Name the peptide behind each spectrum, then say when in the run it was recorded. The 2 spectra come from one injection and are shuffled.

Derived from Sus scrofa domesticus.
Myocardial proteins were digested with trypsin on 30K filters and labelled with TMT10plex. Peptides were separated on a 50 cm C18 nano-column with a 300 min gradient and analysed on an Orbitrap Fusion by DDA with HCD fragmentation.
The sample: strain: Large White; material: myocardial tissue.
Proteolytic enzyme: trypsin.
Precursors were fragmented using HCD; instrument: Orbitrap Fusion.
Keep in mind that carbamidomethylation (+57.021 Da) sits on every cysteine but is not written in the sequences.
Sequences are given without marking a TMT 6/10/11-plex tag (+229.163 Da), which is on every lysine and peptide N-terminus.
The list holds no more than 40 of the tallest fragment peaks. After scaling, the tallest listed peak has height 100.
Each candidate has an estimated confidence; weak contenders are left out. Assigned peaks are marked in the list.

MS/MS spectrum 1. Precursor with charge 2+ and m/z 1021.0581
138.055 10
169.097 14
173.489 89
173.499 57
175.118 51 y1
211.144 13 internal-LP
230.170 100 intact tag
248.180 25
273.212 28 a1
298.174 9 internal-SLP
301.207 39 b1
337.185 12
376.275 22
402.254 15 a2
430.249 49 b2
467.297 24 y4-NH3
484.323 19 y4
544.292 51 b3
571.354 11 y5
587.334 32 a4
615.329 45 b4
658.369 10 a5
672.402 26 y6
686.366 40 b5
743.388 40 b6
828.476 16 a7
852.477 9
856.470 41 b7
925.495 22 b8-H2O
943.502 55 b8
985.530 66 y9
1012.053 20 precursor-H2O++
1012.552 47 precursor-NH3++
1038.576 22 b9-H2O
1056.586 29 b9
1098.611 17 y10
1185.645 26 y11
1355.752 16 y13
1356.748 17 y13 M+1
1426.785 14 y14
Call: AENAAGLSLPSETSPLVR
Certainty: near certain
Also possible: none
RT: 128.4 min

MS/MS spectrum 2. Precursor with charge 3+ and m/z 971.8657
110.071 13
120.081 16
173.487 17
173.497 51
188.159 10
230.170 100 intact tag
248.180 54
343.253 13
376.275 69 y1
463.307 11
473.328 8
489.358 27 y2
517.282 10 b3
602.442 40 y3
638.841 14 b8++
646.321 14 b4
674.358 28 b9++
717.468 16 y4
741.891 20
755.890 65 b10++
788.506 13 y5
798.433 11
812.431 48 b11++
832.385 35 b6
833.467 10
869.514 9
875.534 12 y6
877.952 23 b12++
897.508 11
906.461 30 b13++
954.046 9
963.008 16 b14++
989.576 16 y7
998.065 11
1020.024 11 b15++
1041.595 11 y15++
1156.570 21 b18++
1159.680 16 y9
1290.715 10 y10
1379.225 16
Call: GTEEADKSAYLMGLNSADLLK
Certainty: near certain
Also possible: none
RT: 183.1 min